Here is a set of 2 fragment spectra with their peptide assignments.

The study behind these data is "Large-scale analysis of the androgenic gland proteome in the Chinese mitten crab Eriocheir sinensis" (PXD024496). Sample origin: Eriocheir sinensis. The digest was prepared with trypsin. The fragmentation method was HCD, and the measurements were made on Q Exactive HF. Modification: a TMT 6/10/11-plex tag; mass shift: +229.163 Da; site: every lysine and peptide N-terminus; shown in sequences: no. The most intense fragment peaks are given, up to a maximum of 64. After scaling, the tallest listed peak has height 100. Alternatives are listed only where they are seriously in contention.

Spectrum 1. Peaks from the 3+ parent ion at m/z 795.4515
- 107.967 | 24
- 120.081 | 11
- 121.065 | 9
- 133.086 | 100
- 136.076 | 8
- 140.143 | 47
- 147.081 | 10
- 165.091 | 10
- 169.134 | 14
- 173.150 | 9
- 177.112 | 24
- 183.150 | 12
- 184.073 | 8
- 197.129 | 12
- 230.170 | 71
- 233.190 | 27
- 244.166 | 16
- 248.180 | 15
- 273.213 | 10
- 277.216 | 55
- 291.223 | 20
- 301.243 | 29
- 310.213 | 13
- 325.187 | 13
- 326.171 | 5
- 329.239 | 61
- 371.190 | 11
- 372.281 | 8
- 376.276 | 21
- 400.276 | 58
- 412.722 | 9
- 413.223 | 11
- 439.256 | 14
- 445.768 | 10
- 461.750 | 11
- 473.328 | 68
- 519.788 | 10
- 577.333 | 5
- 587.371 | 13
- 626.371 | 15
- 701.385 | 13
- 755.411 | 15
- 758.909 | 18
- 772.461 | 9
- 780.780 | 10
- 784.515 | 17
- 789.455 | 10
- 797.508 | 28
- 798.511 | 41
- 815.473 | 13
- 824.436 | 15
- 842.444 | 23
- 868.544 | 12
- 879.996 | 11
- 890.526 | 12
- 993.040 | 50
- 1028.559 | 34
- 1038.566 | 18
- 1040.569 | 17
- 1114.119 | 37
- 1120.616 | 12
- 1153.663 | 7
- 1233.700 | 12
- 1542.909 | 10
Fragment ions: cleaved tag 230.170 | a1 301.243 | internal PVL 310.213 | internal PLN 325.187 | b1 329.239 | a2 372.281 | y1 376.276 | b2 400.276 | y2 473.328 | y3 587.371 | b4 626.371 | b5 755.411 | parent-H2O+++ 789.455 | y5 797.508 | y13++ 815.473 | b6-H2O 824.436 | b6 842.444 | y6 868.544 | y14++ 879.996 | y16++ 993.040 | y17++ 1028.559 | b8 1038.566 | y8 1120.616 | y9 1233.700 | y12 1542.909
Sequence: VAPEESPVLLTEAPLNPK plus a sodium ion in place of a proton (+21.982 Da), site not determined - highly likely, 90%

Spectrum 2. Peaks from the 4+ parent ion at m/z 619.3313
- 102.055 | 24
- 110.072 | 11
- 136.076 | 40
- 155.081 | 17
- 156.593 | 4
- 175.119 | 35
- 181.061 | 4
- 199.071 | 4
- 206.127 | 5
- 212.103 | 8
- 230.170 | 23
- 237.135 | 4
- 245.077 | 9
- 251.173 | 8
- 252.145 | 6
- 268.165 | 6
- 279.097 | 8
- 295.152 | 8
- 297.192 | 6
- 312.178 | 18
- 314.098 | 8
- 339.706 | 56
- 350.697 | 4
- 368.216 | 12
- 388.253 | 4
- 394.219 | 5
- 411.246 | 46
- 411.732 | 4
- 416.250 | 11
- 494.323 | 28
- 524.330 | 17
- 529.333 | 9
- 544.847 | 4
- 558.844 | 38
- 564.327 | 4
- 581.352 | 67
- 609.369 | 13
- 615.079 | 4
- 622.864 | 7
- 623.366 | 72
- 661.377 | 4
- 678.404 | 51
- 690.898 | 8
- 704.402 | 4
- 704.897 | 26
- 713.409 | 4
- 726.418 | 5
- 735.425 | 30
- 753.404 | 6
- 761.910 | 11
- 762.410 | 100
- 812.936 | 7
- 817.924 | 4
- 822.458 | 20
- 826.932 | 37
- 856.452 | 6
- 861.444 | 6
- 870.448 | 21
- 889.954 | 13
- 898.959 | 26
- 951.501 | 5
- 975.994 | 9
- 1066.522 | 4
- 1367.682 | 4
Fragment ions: immonium E 102.055 | immonium H 110.072 | immonium Y 136.076 | internal GP 155.081 | y2++ 156.593 | y1 175.119 | y3++ 206.127 | internal GPG 212.103 | cleaved tag 230.170 | internal VH 237.135 | internal DE 245.077 | internal PGI 268.165 | internal YD 279.097 | y2-NH3 295.152 | y2 312.178 | y6++ 339.706 | y7++ 368.216 | a1 388.253 | y3-NH3 394.219 | y3 411.246 | y8++ 411.732 | b1 416.250 | b4++ 494.323 | y4 524.330 | b2 529.333 | b5++ 558.844 | y5-NH3 564.327 | y5 581.352 | parent-NH3++++ 615.079 | b6++ 623.366 | y6-NH3 661.377 | y6 678.404 | b7++ 704.897 | y7 735.425 | b8-H2O++ 753.404 | b8++ 762.410 | b9-H2O++ 817.924 | y8 822.458 | b9++ 826.932 | b10-H2O++ 861.444 | b10++ 870.448 | b11-H2O++ 889.954 | b11++ 898.959 | y9 951.501 | b13++ 975.994 | y10 1066.522
Sequence: WITKEEYDESGPGIVHR - almost certain, 99%
PTMs: only the fixed ones